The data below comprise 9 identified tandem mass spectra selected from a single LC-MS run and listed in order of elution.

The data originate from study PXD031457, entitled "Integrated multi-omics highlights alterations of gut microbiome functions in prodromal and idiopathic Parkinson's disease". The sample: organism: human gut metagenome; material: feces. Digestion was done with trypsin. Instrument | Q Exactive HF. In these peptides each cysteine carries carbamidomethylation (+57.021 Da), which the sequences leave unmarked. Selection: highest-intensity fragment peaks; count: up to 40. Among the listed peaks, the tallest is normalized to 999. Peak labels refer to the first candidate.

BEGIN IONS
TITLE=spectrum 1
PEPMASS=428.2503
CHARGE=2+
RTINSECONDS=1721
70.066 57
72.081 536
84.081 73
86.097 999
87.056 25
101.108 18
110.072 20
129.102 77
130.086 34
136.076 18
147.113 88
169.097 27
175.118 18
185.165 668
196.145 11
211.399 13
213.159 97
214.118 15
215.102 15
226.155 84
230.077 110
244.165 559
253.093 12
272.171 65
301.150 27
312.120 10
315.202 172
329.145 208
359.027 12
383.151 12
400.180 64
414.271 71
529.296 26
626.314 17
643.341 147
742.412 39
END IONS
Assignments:
147.113: y1 +K
244.165: y2 +P
315.202: y3 +A
414.271: y4 +V
529.296: y5 +D
643.341: y6 +N
742.412: y7 +V
213.159: b2 +LV
129.102: y1-H2O
130.086: y1-NH3
226.155: y2-H2O
626.314: y6-NH3
185.165: a2
169.097: internal-AP
214.118: internal-VN
215.102: internal-DV
230.077: internal-ND
329.145: internal-VND
400.180: internal-NDVA
70.066: Imm-P
72.081: Imm-V
84.081: Imm-K-NH3
86.097: Imm-L/I
87.056: Imm-N
101.108: Imm-K
Interpretation: LVNDVAPK - 99%
Mods: none
Calculated mass: 854.4862 Da
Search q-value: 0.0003

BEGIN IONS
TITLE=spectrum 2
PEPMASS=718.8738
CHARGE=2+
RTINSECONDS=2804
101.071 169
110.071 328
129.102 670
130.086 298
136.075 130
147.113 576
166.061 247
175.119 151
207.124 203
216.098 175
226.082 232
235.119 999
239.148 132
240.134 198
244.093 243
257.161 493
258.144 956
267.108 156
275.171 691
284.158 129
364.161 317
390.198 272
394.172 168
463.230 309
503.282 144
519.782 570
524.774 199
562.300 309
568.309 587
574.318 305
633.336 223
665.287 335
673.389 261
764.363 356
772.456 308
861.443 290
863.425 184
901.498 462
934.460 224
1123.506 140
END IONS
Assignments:
147.113: y1 +K
275.171: y2 +Q
390.198: y3 +D
503.282: y4 +L
574.318: y5 +A
673.389: y6 +V
772.456: y7 +V
901.498: y8 +E
519.782: y9^2 +H
568.309: y10^2 +P
665.287: b6
764.363: b7 +V
863.425: b8 +V
934.460: b9 +A
129.102: y1-H2O
130.086: y1-NH3
257.161: y2-H2O
258.144: y2-NH3
207.124: internal-PH-CO
216.098: internal-DQ-CO
235.119: internal-PH
244.093: internal-DQ
267.108: internal-HE
364.161: internal-PHE
463.230: internal-PHEV
562.300: internal-PHEVV
633.336: internal-PHEVVA
101.071: Imm-Q
110.071: Imm-H
Interpretation: VSDPHEVVALDQK - 99%
Mods: none
Calculated mass: 1435.7307 Da
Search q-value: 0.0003

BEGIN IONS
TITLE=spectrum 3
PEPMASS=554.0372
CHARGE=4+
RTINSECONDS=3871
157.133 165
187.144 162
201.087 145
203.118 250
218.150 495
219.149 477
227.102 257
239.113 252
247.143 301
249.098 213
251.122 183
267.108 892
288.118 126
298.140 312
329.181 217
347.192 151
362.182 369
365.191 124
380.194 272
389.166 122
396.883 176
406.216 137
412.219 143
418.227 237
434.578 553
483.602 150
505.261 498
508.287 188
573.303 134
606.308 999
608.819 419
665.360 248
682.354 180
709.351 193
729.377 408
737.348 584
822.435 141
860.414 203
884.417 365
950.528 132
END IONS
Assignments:
218.150: y2 +AK
347.192: y3 +E
418.227: y4 +A
505.261: y5 +S
606.308: y6 +T
737.348: y7 +M
884.417: y8 +F
267.108: b2 +HE
380.194: b3 +L
508.287: b4 +K
573.303: b10^2
608.819: b11^2 +A
406.216: b11^3
665.360: b12^2 +I
329.181: y3-H2O
249.098: b2-H2O
362.182: b3-H2O
239.113: a2
201.087: internal-EA
227.102: internal-PE
288.118: internal-SAE
298.140: internal-PEA
389.166: internal-TSAE
412.219: internal-KPGE
Interpretation: HELKPGEKPEAIFMTSAEAK - 99%
Mods: none
Calculated mass: 2212.1198 Da
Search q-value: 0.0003

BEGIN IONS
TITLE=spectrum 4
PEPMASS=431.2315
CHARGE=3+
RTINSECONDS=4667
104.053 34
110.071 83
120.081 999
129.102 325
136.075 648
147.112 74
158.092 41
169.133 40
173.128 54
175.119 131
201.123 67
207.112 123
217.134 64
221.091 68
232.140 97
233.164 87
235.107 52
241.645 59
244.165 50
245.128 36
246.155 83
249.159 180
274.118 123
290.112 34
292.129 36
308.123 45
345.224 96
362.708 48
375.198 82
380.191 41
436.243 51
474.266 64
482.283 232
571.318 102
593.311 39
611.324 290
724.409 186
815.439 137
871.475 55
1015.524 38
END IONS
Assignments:
175.119: y1 +R
232.140: y2 +G
345.224: y3 +L
482.283: y4 +H
241.645: y4^2
611.324: y5 +E
724.409: y6 +I
362.708: y6^2
871.475: y7 +F
436.243: y7^2
1015.524: y9 +GS
158.092: y1-NH3
593.311: y5-H2O
249.159: a2
207.112: internal-SF-CO
221.091: internal-YG
235.107: internal-SF
274.118: internal-GSF-H2O
290.112: internal-YGS-H2O
292.129: internal-GSF
308.123: internal-YGS
380.191: internal-IEH
110.071: Imm-H
120.081: Imm-F
136.075: Imm-Y
Interpretation: IYGSFIEHLGR - 99%
Mods: none
Calculated mass: 1290.6721 Da
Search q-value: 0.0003

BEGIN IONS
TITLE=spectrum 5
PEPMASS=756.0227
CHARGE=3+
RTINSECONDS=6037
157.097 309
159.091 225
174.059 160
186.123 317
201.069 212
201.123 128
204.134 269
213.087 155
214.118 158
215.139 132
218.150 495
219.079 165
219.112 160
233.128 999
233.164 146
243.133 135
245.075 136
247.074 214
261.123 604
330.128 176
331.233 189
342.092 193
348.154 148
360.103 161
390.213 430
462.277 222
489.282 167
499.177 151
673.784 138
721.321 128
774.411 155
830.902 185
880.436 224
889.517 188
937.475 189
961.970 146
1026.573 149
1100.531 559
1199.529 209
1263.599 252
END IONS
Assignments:
218.150: y2 +AK
331.233: y3 +I
462.277: y4 +M
889.517: y9
1026.573: y10 +H
830.902: y15^2
880.436: y16^2 +V
961.970: y17^2 +Y
247.074: b2 +MD
201.123: y2-NH3
219.079: a2
Interpretation: MDPYVDEFQDHGASLVMIAK - 90%
Mods: none
Calculated mass: 2265.0446 Da
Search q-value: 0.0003
Probable second peptide in the scan: GVEDDVFIKYPNDGDIVWGK, 3+, precursor 756.04. Ions: b2 157.097, y2 204.134, y3 390.213, y4 489.282, y7 774.411, y10 1100.531, y11 1263.599

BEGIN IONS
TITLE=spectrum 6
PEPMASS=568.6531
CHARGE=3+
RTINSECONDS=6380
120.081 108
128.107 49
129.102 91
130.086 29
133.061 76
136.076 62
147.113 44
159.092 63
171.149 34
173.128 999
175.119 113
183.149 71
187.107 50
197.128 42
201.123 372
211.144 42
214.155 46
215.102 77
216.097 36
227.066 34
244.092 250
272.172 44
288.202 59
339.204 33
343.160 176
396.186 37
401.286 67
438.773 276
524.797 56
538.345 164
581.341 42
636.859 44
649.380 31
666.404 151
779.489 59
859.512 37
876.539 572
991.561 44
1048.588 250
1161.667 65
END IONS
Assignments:
175.119: y1 +R
288.202: y2 +L
401.286: y3 +L
538.345: y4 +H
666.404: y5 +Q
779.489: y6 +L
876.539: y7 +P
438.773: y7^2
991.561: y8 +D
1048.588: y9 +G
524.797: y9^2
1161.667: y10 +I
581.341: y10^2
201.123: b2 +TV
649.380: y5-NH3
859.512: y7-NH3
636.859: y11-NH3^2
173.128: a2
183.149: internal-PL-CO
187.107: internal-VD-CO
211.144: internal-PL
215.102: internal-VD
216.097: internal-DQ-CO
244.092: internal-DQ
339.204: internal-PLQ
343.160: internal-VDQ
Interpretation: TVVDQIGDPLQHLLR - 99%
Mods: none
Calculated mass: 1702.9366 Da
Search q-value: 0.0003

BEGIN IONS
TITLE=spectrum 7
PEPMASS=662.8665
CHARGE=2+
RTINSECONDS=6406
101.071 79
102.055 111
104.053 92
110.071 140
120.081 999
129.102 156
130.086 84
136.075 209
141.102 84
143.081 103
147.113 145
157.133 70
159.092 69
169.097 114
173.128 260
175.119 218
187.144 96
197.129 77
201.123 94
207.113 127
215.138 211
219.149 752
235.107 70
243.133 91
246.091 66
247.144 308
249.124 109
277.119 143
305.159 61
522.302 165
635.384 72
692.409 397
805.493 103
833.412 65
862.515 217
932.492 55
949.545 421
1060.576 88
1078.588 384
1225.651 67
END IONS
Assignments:
175.119: y1 +R
522.302: y4 +SIF
635.384: y5 +I
692.409: y6 +G
805.493: y7 +L
862.515: y8 +G
949.545: y9 +S
1078.588: y10 +E
1225.651: y11 +F
247.144: b2 +VF
305.159: y2-NH3
1060.576: y10-H2O
219.149: a2
173.128: internal-IS-CO
201.123: internal-IS
249.124: internal-FE-CO
277.119: internal-FE
102.055: Imm-E
120.081: Imm-F
Interpretation: VFESGLGISIFR - 99%
Mods: none
Calculated mass: 1323.7187 Da
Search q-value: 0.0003

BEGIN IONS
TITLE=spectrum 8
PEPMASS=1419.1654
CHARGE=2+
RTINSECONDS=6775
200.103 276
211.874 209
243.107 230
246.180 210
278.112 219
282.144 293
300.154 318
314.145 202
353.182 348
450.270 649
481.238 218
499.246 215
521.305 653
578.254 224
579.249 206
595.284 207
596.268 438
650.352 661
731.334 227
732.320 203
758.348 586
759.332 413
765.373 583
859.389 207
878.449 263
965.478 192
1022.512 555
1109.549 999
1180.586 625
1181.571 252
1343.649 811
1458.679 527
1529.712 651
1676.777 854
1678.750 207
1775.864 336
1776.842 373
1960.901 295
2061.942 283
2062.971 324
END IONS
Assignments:
246.180: y2 +VK
450.270: y4 +GF
521.305: y5 +A
650.352: y6 +E
765.373: y7 +D
878.449: y8 +L
965.478: y9 +S
1022.512: y10 +G
1109.549: y11 +S
1180.586: y12 +A
1343.649: y13 +Y
1458.679: y14 +D
1529.712: y15 +A
1676.777: y16 +F
1775.864: y17 +V
1960.901: y19 +GQ
2061.942: y20 +T
300.154: b3 +EGL
499.246: b5 +AQ
282.144: b3-H2O
353.182: b4-H2O
481.238: b5-H2O
595.284: b6-H2O
596.268: b6-NH3
758.348: b7-H2O
759.332: b7-NH3
859.389: b8-H2O
200.103: internal-AQ
243.107: internal-QN
278.112: internal-NY
314.145: internal-AQN
Interpretation: EGLAQNYTGQVFADYASGSLDEAGFVK - 99%
Mods: none
Calculated mass: 2836.3192 Da
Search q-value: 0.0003

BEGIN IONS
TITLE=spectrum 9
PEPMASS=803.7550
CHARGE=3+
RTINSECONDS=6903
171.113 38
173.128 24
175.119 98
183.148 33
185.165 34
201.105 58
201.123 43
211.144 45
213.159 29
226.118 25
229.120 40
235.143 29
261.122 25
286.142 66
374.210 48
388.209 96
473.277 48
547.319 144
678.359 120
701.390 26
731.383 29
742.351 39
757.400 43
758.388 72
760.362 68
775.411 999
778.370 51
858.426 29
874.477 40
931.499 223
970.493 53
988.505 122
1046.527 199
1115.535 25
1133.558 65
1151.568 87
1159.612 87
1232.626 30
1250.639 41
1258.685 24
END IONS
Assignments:
175.119: y1 +R
547.319: y5
678.359: y6 +M
775.411: y7 +P
388.209: y7^2
874.477: y8 +V
931.499: y9 +G
1046.527: y10 +D
1159.612: y11 +I
1258.685: y12 +V
171.113: b2 +GI
778.370: b9
988.505: b11 +PL
1151.568: b12 +Y
1250.639: b13 +V
757.400: y7-H2O
758.388: y7-NH3
760.362: b9-H2O
970.493: b11-H2O
1133.558: b12-H2O
1232.626: b13-H2O
183.148: internal-PL-CO
185.165: internal-VI-CO
201.123: internal-ID-CO
211.144: internal-PL
213.159: internal-VI
229.120: internal-ID
473.277: internal-PLYV
701.390: internal-PLYVID
Interpretation: GIGSFGSTAPLYVIDGVPMGTTIR - 99%
Mods: none
Calculated mass: 2408.2410 Da
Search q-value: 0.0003